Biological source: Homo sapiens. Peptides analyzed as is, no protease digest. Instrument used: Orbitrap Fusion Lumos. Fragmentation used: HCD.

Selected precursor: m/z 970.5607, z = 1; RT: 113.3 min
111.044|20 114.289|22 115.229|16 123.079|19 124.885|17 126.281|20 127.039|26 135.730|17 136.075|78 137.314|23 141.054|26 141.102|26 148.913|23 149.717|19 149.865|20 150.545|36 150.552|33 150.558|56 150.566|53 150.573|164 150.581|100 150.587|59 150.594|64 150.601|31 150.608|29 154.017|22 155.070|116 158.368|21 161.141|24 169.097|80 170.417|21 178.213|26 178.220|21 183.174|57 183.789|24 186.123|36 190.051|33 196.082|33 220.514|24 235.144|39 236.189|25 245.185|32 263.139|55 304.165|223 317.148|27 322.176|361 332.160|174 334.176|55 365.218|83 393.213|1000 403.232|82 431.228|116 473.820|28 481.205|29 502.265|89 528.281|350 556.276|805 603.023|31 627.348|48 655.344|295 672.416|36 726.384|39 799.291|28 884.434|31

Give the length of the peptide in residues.
Residues: 9.

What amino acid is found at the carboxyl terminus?
Leucine or isoleucine [L/I].

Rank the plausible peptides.
[Gln->pyro-Glu]-QLPAYVAIL [confident]

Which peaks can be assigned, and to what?
393.213 b4 | 556.276 b5 | 322.176 b3 | 528.281 a5 | 655.344 b6 | 332.160 int(PAY) | 431.228 int(PAYV) | 502.265 int(PAYVA) | 365.218 a4 | 169.097 int(PA) | 136.075 immonium Y | 263.139 int(YV) | 334.176 int(AYV) | 627.348 a6 | 235.144 int(YV-CO) | 726.384 b7 | 245.185 y2 | 141.102 int(PA-CO)

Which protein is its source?
Pantetheinase (VNN1, O95497), residues 4 to 12.

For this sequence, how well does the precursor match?
Using the theoretical m/z of 970.5608, one obtains an error of -0.1 ppm.

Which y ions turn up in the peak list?
y2.